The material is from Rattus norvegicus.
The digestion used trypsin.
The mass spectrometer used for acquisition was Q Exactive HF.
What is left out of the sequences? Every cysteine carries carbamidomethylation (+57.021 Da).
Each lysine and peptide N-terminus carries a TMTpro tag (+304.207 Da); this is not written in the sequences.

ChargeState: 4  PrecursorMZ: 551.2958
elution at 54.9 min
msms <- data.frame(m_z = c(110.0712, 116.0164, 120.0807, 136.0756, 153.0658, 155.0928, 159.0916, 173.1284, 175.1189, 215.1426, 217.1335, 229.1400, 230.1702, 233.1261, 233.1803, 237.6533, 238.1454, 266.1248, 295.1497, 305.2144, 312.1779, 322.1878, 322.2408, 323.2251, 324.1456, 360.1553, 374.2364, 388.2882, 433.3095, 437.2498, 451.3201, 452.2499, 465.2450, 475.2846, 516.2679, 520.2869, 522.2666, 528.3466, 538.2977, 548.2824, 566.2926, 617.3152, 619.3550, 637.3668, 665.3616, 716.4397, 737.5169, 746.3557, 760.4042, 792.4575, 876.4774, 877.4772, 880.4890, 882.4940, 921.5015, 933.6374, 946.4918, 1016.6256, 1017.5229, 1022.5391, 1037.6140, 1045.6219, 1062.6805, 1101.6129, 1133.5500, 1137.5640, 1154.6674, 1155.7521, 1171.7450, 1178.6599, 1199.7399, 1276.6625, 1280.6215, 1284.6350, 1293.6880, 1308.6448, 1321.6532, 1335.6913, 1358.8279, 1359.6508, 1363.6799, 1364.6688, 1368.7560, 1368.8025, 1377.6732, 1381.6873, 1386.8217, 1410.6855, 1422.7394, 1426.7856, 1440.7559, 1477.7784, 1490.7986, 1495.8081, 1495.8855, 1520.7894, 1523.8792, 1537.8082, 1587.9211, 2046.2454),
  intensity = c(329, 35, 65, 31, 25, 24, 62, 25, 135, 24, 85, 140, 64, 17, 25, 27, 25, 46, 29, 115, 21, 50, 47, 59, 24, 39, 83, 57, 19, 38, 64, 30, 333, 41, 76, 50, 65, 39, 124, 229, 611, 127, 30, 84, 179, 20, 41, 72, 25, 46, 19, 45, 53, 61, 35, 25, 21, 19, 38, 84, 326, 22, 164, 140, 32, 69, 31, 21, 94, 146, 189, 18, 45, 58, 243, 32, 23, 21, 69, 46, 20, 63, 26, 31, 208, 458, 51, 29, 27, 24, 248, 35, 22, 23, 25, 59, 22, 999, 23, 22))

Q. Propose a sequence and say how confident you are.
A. CTVPFDKETGFHR [0.99]

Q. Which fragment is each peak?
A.
* 175.1189 = y1
* 312.1779 = y2
* 516.2679 = y4
* 617.3152 = y5
* 746.3557 = y6
* 1178.6599 = y7
* 1293.6880 = y8
* 1440.7559 = y9
* 1537.8082 = y10
* 465.2450 = b1
* 566.2926 = b2
* 665.3616 = b3
* 295.1497 = y2-NH3
* 1276.6625 = y8-NH3
* 1422.7394 = y9-H2O
* 1520.7894 = y10-NH3
* 760.4042 = y10-H2O++
* 548.2824 = b2-H2O
* 437.2498 = a1
* 538.2977 = a2
* 637.3668 = a3
* 360.1553 = int(PFD)
* 792.4575 = int(PFDK)
* 921.5015 = int(PFDKE)
* 110.0712 = imm H
* 120.0807 = imm F
* 305.2144 = tag ion